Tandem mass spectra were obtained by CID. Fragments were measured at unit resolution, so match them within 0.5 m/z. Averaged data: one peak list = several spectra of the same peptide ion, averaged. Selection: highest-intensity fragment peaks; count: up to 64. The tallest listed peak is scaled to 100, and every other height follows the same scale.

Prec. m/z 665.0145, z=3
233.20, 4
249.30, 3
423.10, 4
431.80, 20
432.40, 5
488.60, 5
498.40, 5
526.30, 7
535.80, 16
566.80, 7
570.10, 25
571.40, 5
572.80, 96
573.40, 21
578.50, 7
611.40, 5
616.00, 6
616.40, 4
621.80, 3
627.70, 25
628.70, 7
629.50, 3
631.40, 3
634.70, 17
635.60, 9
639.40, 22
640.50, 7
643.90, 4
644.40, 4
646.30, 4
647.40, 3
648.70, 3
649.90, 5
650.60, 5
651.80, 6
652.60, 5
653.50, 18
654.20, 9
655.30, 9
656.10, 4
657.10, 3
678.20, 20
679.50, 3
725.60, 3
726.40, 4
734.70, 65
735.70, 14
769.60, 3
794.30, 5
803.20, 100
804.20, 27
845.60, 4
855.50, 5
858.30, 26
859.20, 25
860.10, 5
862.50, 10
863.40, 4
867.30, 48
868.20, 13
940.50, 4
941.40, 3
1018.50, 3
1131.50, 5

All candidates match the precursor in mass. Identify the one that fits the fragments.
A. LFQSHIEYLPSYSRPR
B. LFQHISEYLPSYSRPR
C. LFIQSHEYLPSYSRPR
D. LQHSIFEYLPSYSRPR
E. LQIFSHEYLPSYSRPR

B. The number of matched b and y ions is 13 for A, 16 for B, 12 for C, 12 for D and 11 for E.

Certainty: 0.99
Peak annotations:
  233.20 a2
  431.80 y7^2+
  526.30 b4
  535.80 y13^3+
  570.10 y9^2+
  627.70 y15^3+
  634.70 y10^2+
  639.40 b5
  640.50 b5 isotope
  678.20 y11^2+ or y5
  726.40 b6
  734.70 y12^2+
  803.20 y13^2+
  855.50 b7
  858.30 y14-H2O^2+ or y14-NH3^2+
  862.50 y7
  863.40 y7 isotope
  867.30 y14^2+
  940.50 y15^2+
  1018.50 b8
  1131.50 b9